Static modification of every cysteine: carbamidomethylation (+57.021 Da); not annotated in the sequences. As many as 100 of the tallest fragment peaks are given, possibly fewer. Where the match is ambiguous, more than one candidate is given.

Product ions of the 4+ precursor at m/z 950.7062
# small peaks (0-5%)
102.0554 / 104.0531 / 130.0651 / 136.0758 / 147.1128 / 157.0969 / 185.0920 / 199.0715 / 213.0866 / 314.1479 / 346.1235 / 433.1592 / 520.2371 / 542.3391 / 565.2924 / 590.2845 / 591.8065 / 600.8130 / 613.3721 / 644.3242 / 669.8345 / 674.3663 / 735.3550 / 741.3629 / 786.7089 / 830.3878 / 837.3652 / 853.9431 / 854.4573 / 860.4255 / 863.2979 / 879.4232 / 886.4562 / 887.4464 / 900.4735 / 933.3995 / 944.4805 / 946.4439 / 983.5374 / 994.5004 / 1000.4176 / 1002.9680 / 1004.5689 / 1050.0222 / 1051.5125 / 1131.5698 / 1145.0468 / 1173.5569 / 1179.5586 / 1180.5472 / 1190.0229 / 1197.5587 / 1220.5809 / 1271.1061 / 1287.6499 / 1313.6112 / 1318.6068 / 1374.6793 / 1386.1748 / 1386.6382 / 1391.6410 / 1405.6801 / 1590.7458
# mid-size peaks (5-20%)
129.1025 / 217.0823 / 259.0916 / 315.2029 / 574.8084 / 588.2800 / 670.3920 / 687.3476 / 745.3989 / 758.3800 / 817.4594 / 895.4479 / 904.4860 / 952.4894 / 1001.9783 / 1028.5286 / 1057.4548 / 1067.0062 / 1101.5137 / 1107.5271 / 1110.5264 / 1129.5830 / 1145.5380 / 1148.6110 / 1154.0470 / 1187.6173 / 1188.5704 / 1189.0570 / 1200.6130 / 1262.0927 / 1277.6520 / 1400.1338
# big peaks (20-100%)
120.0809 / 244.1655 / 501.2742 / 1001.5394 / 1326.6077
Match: GFVVRDAPWTASSSEKAPDMSSSEEFPSFGAQVAPK
Probability: 99%
Mods: none
Chemical formula: C168H251N43O56S
Bonds covered: 23 of 35
Protein: Vigilin (HDLBP, Q00341)
Protein positions: 1225-1260
Neutral mass: 3798.796 Da
Order not fixed by the main ion series: G1-D6, P8-W9, S14-E15, K16-A17, P18-M20, A31-V33
Fragment assignments:
147.1128	y1
244.1655	y2
315.2029	y3
613.3721	y6
670.3920	y7
817.4594	y8
904.4860	y9
1001.5394	y10
501.2742	y10(2+)
1148.6110	y11
574.8084	y11(2+)
1277.6520	y12
1386.6382	y27(2+)
674.3663	b6
745.3989	b7
1028.5286	b9
1129.5830	b10
565.2924	b10(2+)
1200.6130	b11
600.8130	b11(2+)
1287.6499	b12
644.3242	b12(2+)
1374.6793	b13
1590.7458	b15
895.4479	b17(2+)
1067.0062	b20(2+)
1110.5264	b21(2+)
1154.0470	b22(2+)
1197.5587	b23(2+)
1262.0927	b24(2+)
1326.6077	b25(2+)
1400.1338	b26(2+)
129.1025	y1-H2O
983.5374	y10-H2O
1131.5698	y11-NH3
591.8065	b11-H2O(2+)
1101.5137	b21-H2O(2+)
1145.0468	b22-H2O(2+)
1145.5380	b22-NH3(2+)
1189.0570	b23-NH3(2+)
946.4439	precursor-NH3(4+)
157.0969	internal PS-CO
185.0920	internal PS
199.0715	internal SE-H2O
213.0866	internal PD
217.0823	internal SE
259.0916	internal EE
346.1235	internal SEE
433.1592	internal SSEE
588.2800	internal PSFGAQ
102.0554	imm E
104.0531	imm M
120.0809	imm F

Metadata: Biological source: Homo sapiens. Sample conditions: material: prostate tissue, FFPE radical prostatectomy; extract: whole cell protein extract, FASP digest; method: super-SILAC spike-in, SAX fractionation, Q Exactive. Cleaved with trypsin. Fragmented by HCD.